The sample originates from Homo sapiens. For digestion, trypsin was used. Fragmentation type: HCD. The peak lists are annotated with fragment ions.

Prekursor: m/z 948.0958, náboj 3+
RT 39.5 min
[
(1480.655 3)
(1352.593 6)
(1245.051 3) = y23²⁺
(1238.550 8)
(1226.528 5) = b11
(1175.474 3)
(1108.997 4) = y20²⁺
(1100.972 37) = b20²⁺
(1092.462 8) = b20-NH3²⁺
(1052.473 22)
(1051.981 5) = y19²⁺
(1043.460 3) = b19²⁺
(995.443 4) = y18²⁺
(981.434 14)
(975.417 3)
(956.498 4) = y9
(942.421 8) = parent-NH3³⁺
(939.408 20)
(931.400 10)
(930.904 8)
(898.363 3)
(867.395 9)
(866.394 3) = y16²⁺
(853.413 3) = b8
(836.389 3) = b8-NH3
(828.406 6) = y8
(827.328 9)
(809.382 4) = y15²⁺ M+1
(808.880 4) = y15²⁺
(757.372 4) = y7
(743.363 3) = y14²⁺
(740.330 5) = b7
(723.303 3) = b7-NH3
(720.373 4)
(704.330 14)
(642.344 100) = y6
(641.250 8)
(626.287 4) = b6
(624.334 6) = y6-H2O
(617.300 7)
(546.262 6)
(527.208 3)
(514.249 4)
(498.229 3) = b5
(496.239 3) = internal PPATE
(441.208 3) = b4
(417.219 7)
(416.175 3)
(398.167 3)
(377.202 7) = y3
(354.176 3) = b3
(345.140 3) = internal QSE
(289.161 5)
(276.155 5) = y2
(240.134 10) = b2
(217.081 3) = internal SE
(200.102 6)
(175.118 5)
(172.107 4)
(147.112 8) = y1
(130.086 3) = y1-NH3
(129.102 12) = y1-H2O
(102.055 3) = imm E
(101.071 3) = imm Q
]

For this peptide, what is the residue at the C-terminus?
It is lysine (K).

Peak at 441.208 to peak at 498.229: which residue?
Gap 57.021: glycine (G), residue mass 57.021.

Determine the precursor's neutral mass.
In daltons, 2841.266, from (m/z − 1.00728) × 3.

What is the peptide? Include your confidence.
1. [Gln->pyro-Glu]-QKNSGQNLEEDMGQSEQKADPPATEK, 0.99

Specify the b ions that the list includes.
b2, b3, b4, b5, b6, b7, b8, b11, b19 and b20.

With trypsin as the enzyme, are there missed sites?
2, on the C-terminal side of K2 and K18.

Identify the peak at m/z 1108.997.
Ion y20²⁺ is the peak at m/z 1108.997: the last 20 residues (NLEEDMGQSEQKADPPATEK), charge 2+.

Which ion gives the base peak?
m/z 642.344 represents y6, namely the last 6 residues (PPATEK), charge 1+.